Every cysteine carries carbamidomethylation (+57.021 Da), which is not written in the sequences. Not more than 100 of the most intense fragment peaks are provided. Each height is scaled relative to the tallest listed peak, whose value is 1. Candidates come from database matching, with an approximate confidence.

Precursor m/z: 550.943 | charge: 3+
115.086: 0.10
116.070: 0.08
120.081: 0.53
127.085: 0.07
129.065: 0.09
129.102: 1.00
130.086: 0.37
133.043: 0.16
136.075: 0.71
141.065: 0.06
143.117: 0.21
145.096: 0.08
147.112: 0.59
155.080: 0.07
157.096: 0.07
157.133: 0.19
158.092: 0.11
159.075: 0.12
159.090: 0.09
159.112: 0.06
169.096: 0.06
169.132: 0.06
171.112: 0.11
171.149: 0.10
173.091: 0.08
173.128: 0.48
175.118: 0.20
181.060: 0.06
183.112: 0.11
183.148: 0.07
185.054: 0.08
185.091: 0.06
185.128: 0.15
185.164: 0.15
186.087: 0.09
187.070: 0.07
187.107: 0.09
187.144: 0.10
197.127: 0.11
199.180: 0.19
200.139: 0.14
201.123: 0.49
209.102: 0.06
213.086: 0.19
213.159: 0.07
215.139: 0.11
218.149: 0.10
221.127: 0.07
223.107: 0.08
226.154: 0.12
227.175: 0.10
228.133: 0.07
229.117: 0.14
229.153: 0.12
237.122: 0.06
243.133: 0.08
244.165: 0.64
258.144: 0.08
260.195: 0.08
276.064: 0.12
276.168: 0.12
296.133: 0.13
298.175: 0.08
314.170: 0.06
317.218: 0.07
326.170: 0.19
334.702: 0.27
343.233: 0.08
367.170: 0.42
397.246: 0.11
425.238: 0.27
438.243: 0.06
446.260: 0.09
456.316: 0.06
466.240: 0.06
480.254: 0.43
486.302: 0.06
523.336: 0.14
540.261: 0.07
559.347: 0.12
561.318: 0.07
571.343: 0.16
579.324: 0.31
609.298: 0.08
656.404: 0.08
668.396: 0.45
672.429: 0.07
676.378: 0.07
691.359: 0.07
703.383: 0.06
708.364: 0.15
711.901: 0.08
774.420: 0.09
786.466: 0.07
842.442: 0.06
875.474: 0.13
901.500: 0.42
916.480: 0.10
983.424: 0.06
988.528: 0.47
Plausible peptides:
#1 ASHAIVECDPDLVPK: 0.99
Modified residues: only the fixed ones | Cleavages seen: 12 of 14 | Neutral mass: 1649.807 Da
Annotated peaks:
129.102 → y1-18
130.086 → y1-17
133.043 → Imm-C(cam)
141.065 → b2-18
147.112 → y1
159.075 → b2
226.154 → y2-18
244.165 → y2
296.133 → b3
326.170 → internal-PDL
334.702 → y6^2+
343.233 → y3
367.170 → b4
425.238 → internal-PDLV
456.316 → y4
480.254 → b5
561.318 → b6-18
571.343 → y5
579.324 → b6
668.396 → y6
708.364 → b7
983.424 → b9

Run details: Proteins were digested with trypsin. Recorded with HCD fragmentation (instrument: Q Exactive Plus).